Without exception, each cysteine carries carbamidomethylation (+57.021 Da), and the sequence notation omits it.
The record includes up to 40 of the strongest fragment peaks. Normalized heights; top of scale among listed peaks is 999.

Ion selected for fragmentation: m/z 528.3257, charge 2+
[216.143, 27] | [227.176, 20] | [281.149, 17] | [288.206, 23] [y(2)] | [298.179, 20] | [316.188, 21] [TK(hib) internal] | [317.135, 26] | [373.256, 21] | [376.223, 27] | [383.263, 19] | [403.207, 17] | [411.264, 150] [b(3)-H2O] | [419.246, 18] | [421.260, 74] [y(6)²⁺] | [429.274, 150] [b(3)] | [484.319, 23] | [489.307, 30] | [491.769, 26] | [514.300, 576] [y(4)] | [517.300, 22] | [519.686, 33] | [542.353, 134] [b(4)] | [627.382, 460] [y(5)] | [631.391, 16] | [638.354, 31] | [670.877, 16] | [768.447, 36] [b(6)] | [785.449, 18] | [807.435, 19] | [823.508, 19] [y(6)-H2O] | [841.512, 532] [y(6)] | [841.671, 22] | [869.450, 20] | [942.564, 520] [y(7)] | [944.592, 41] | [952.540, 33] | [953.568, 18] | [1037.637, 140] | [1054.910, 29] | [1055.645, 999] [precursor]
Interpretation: ITK(hib)LPELR (prob. 0.85)
Formula: C48H86N12O14; Theoretical neutral mass: 1054.6386 Da; Mass error: -1.7 ppm; Precursor neutral mass: 1054.637 Da; Order taken from the database: P5-E6, L7-R8

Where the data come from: Organism: Mus musculus. Sample conditions: material: kidney. Proteolysis was carried out with trypsin. Tandem mass spectra were obtained on timsTOF Pro. Charge deconvolution was applied to those fragments whose charge was readable.